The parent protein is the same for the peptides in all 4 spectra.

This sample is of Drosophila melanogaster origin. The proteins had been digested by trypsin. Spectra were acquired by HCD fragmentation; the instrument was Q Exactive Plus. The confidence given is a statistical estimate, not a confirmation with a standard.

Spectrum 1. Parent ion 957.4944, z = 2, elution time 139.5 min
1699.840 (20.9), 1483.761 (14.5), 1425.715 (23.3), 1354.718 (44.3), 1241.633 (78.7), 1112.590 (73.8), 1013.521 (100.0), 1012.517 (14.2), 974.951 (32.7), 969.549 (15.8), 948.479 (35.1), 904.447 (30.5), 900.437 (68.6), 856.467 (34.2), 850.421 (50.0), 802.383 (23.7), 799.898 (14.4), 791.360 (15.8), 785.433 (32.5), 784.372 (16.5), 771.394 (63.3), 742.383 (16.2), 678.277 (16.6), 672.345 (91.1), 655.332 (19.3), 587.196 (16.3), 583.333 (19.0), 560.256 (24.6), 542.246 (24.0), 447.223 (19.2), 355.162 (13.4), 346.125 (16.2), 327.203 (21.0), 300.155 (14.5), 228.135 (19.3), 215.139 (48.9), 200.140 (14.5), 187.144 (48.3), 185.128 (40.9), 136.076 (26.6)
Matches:
1) TLTDELEVIEGMK[Label:13C(6)15N(2)]FDR[Label:13C(6)15N(4)], 0.90
Fragment ions: 185.128 (y1); 300.155 (y2); 447.223 (y3); 583.333 (y4); 771.394 (y6); 900.437 (y7); 1013.521 (y8); 1112.590 (y9); 1241.633 (y10); 1354.718 (y11); 1483.761 (y12); 742.383 (y12^2+); 799.898 (y13^2+); 1699.840 (y14); 850.421 (y14^2+); 215.139 (b2); 560.256 (b5); 802.383 (b7); 542.246 (b5-H2O); 655.332 (b6-H2O); 784.372 (b7-H2O); 187.144 (a2); 948.479 (precursor-H2O^2+); 346.125 (internal TDE)

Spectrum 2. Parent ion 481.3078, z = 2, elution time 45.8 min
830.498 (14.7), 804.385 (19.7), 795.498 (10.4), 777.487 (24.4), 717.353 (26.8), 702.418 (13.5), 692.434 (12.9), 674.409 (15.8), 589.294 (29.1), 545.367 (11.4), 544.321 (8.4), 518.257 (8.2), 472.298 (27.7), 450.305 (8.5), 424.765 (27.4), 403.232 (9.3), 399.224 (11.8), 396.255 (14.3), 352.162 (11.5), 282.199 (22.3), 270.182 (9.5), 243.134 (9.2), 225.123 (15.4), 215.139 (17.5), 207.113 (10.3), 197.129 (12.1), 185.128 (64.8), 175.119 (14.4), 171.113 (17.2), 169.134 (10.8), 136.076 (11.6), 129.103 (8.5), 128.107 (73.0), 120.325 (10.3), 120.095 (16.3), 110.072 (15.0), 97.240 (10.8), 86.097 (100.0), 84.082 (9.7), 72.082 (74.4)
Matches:
1) LGVEIVR[Label:13C(6)15N(4)]R[Label:13C(6)15N(4)], 0.99
Fragment ions: 185.128 (y1); 450.305 (y3); 282.199 (y4^2+); 692.434 (y5); 396.255 (y6^2+); 424.765 (y7^2+); 171.113 (b2); 270.182 (b3); 399.224 (b4); 777.487 (b7); 472.298 (precursor-H2O^2+); 215.139 (internal EI-CO); 225.123 (internal EI-H2O); 243.134 (internal EI); 72.082 (imm. V); 86.097 (imm. L/I)

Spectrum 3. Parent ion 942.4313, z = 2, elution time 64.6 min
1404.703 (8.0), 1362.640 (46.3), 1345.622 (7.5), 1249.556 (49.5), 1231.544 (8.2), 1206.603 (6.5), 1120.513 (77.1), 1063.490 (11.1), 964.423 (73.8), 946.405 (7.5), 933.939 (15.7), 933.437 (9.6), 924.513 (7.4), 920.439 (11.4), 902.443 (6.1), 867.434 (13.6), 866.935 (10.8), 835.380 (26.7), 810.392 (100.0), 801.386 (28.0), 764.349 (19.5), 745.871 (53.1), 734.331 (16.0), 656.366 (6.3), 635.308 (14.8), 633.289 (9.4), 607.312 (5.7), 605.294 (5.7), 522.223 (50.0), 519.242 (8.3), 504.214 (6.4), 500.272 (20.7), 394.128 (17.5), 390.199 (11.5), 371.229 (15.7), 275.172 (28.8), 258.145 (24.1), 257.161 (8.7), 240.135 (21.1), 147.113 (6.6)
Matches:
1) C[Trioxidation]IEKLEGVETTNEDQK, 0.90
Fragment ions: 147.113 (y1); 275.172 (y2); 390.199 (y3); 519.242 (y4); 633.289 (y5); 734.331 (y6); 835.380 (y7); 964.423 (y8); 1063.490 (y9); 1120.513 (y10); 1249.556 (y11); 1362.640 (y12); 745.871 (y13^2+); 810.392 (y14^2+); 866.935 (y15^2+); 394.128 (b3); 522.223 (b4); 635.308 (b5); 764.349 (b6); 920.439 (b8); 257.161 (y2-H2O); 258.145 (y2-NH3); 946.405 (y8-H2O); 1231.544 (y11-H2O); 1345.622 (y12-NH3); 801.386 (y14-H2O^2+); 504.214 (b4-H2O); 607.312 (a5); 371.229 (internal IEK); 500.272 (internal EKLE); 867.434 (y15^2+ 13C)

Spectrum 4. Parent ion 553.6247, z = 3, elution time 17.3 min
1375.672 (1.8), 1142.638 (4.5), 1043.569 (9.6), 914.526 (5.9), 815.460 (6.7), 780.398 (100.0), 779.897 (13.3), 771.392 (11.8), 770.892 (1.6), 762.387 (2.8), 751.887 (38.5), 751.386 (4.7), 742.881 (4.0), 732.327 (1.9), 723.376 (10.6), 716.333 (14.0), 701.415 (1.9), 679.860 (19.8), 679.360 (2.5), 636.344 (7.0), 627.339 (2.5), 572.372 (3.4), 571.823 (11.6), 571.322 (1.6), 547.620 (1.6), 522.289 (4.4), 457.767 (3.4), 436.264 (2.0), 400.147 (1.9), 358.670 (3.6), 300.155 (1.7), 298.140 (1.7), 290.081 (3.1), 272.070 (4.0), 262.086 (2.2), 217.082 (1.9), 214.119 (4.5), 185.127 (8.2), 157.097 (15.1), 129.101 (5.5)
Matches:
1) VGGSSEVEVNEK[Label:13C(6)15N(2)]K[Label:13C(6)15N(2)]DR[Label:13C(6)15N(4)], 0.99
Fragment ions: 185.127 (y1); 300.155 (y2); 436.264 (y3); 572.372 (y4); 701.415 (y5); 815.460 (y6); 914.526 (y7); 457.767 (y7^2+); 1043.569 (y8); 522.289 (y8^2+); 1142.638 (y9); 571.823 (y9^2+); 636.344 (y10^2+); 679.860 (y11^2+); 723.376 (y12^2+); 751.887 (y13^2+); 780.398 (y14^2+); 157.097 (b2); 214.119 (b3); 627.339 (y10-H2O^2+); 742.881 (y13-H2O^2+); 771.392 (y14-H2O^2+); 129.101 (a2); 547.620 (precursor-H2O^3+); 217.082 (internal SE)

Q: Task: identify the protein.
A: Heat shock protein 60A (Hsp60A, O02649).

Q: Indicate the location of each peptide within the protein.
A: TLTDELEVIEGMKFDR (202-217), VGGSSEVEVNEKKDR (402-416), CIEKLEGVETTNEDQK (443-458), LGVEIVRR (459-466).

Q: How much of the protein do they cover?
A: The covered part amounts to 55 of 573 residues (10%).